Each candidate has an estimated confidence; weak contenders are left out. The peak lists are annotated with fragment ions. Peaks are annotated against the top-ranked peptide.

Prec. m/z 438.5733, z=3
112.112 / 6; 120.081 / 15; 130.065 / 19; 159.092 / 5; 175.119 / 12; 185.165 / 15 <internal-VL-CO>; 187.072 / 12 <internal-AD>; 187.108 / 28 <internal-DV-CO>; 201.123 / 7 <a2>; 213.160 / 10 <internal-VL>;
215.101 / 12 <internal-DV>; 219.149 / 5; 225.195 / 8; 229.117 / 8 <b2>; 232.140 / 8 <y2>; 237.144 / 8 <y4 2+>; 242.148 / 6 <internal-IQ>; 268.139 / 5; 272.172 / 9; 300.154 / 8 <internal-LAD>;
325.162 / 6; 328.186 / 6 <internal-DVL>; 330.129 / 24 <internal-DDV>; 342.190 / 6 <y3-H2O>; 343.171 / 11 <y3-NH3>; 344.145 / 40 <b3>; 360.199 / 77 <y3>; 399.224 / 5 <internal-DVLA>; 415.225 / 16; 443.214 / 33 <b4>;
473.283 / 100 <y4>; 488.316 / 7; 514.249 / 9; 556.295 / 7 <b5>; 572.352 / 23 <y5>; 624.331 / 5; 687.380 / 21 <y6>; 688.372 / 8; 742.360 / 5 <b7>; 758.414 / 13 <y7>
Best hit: IDDVLADVIQRG
How sure: 99%
PTMs: none | Elemental formula: C56H96N16O20 | Precursor mass error: -0.5 ppm | Matched intensity: 79% | Species: Frankia alni | Observed mass: 1312.698 Da | Residues the ladder does not order: I1-D2, R11-G12

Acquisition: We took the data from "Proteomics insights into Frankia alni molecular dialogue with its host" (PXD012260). The sample material stems from Frankia alni ACN14a. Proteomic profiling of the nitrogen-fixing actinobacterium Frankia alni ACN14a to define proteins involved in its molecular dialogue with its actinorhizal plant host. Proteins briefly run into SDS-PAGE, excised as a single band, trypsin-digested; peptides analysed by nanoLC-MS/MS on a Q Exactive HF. Recorded for this sample: strain: ACN14a. The proteins were cleaved with trypsin.